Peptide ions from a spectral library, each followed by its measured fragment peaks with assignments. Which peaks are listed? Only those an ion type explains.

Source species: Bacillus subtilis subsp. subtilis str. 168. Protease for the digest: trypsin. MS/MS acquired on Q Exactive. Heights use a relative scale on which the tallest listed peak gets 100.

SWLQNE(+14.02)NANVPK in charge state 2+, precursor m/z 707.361
101.07/5 <immonium Q>
129.10/27 <y1-H2O+>
130.09/7 <y1-NH3+>
147.11/22 <y1+>
159.09/10 <immonium W>
186.09/16 <internal-NA>
197.13/10 <internal-VP>
214.16/9 <internal-LQ-CO>
226.15/10 <y2-H2O+>
242.15/14 <internal-LQ>
244.17/61 <y2+>
246.12/58 <a2+>
274.12/100 <b2+>
343.23/4 <y3+>
356.19/2 <internal-LQN>
387.21/5 <b3+>
443.19/3 <internal-NE(+14.02)NA>
457.28/5 <y4+>
528.31/3 <y5+>
612.27/2 <b5-NH3+>
642.35/7 <y6+>
785.41/4 <y7+>
882.43/4 <y8-NH3+>
899.45/21 <y8+>
1010.48/5 <y9-NH3+>
1027.51/7 <y9+>
1140.58/3 <y10+>
Confidence: strong, 90%

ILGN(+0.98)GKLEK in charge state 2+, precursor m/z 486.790
129.10/22 <y1-H2O+>
130.09/5 <y1-NH3+>
143.12/1 <internal-LG-CO>
147.11/5 <y1+>
171.11/3 <internal-LG>
186.12/4 <internal-GK>
199.18/100 <a2+>
227.18/20 <b2+>
258.14/2 <y2-H2O+>
276.15/2 <y2+>
284.20/2 <b3+>
301.15/2 <internal-N(+0.98)GK>
358.17/6 <internal-GN(+0.98)GK>
389.24/7 <y3+>
428.25/1 <internal-GKLE>
517.34/2 <y4+>
574.36/17 <y5+>
584.34/2 <b6+>
689.39/10 <y6+>
728.40/8 <y7-H2O+>
746.40/77 <y7+>
859.48/24 <y8+>
Confidence: very strong, 99%